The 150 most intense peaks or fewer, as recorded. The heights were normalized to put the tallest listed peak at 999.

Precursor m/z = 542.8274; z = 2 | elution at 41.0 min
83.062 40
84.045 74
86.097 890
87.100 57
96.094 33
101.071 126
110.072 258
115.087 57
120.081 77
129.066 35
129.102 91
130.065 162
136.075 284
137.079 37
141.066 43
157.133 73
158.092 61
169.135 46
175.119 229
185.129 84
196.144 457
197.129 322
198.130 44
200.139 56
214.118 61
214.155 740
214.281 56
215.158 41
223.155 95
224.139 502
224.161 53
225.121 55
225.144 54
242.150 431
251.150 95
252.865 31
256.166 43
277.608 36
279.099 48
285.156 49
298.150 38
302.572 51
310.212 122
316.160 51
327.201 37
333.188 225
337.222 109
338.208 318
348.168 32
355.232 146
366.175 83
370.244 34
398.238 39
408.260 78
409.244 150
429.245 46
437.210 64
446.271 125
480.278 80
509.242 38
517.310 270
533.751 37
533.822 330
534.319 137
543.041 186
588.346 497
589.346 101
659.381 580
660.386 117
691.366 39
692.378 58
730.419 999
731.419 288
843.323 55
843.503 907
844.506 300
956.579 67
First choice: QLIAAAAIGTR
ID confidence: high
Modified residues: none
Molecular formula: C47H85N15O14
Theoretical neutral mass: 1083.6400 Da
Precursor error: +0.2 ppm
Share of listed intensity explained: 74%
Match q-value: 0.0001
Source protein: Inosine-5'-monophosphate dehydrogenase (ASPBRDRAFT_42584, A0A1L9UMC6)
Position in protein: 171-181
Taxon: Aspergillus brasiliensis
Observed mass: 1083.640 Da
Interpreted peaks:
730.42 → y8
843.50 → y9
86.10 → imm. L/I
214.16 → a2
659.38 → y7
224.14 → b2-H2O
588.35 → y6
242.15 → b2
533.82 → prec-H2O^2+
338.21 → b3-NH3
844.51 → y9 isotope
731.42 → y8 isotope
517.31 → y5
175.12 → y1
333.19 → y3
409.24 → b4-NH3
355.23 → b3
534.32 → prec-H2O^2+ isotope
101.07 → a1
446.27 → y4
660.39 → y7 isotope
337.22 → b3-H2O
589.35 → y6 isotope
185.13 → int(IA)
480.28 → b5-NH3
408.26 → b4-H2O
84.05 → imm. Q-NH3
157.13 → int(IA-CO)
956.58 → y10
214.12 → int(AAA)
158.09 → y1-NH3
87.10 → imm. L/I isotope
225.12 → b2-NH3
225.14 → b2-H2O isotope
316.16 → y3-NH3
285.16 → int(AAAA)
429.25 → y4-NH3
256.17 → int(IAA)
215.16 → a2 isotope
327.20 → int(IAAA)

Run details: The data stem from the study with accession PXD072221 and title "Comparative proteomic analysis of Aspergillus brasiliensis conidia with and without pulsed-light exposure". Organism of origin: Aspergillus brasiliensis CBS 101740. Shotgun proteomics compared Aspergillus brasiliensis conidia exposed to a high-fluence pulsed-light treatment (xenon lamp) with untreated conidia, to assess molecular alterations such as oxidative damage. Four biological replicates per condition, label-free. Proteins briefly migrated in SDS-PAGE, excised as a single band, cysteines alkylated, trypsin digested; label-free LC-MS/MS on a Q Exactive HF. Experimental condition: strain: CBS 101740; material: conidia; treatment: pulsed light; dose: 1.24 J/cm2. Protein cleavage by trypsin. Spectra were acquired on Q Exactive HF.